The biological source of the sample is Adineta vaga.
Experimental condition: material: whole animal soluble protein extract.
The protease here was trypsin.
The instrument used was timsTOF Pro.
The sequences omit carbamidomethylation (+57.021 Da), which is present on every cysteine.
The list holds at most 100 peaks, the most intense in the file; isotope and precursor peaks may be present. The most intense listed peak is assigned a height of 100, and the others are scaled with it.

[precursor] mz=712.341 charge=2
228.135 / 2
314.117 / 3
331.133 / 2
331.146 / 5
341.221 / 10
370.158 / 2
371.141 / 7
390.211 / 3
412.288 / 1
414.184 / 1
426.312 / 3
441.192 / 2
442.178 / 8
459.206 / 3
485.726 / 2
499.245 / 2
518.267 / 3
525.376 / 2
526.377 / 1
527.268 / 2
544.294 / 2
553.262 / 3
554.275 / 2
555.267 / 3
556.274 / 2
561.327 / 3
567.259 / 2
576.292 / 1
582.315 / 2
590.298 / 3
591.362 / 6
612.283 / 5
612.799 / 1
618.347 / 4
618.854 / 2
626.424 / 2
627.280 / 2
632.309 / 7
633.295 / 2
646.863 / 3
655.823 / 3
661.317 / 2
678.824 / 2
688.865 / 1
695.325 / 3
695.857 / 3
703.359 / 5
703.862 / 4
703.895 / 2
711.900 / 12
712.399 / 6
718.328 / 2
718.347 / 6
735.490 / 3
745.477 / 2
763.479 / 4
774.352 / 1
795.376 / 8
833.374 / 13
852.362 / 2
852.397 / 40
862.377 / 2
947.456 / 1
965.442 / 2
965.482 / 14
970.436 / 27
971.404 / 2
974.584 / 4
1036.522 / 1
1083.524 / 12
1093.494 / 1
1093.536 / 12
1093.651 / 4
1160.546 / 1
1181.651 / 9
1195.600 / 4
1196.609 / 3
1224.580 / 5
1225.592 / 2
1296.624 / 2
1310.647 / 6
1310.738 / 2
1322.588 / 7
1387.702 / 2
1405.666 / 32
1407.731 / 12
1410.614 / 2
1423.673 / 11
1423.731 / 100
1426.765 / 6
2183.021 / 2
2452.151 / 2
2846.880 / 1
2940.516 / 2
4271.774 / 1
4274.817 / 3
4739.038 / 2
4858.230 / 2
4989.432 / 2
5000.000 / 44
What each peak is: [(390.21, "y_3 +SQR"), (518.27, "y_4 +Q"), (632.31, "y_5 +N"), (795.38, "y_6 +Y"), (852.40, "y_7 +G"), (965.48, "y_8 +I"), (1036.52, "y_9 +A"), (1093.54, "y_10 +G"), (1224.58, "y_11 +M"), (612.80, "y_11^2"), (331.15, "b_3 +QAM"), (459.21, "b_5 +GA"), (947.46, "y_8-18"), (314.12, "b_3-17"), (370.16, "b_4-18"), (371.14, "b_4-17"), (441.19, "b_5-18"), (442.18, "b_5-17"), (554.28, "b_6-18"), (555.27, "b_6-17"), (612.28, "b_7-17"), (774.35, "b_8-18"), (1423.67, "prec"), (556.27, "b_6-17+i"), (1225.59, "y_11+i")]
Suggested sequence: QAMGAIGYNQSQR (99%)
Modifications: none
Chemical formula: C58H94N20O20S
Monoisotopic mass: 1422.6674 Da
Share of listed intensity explained: 26%
Residues the ladder does not order: Q1-A2, S11-R13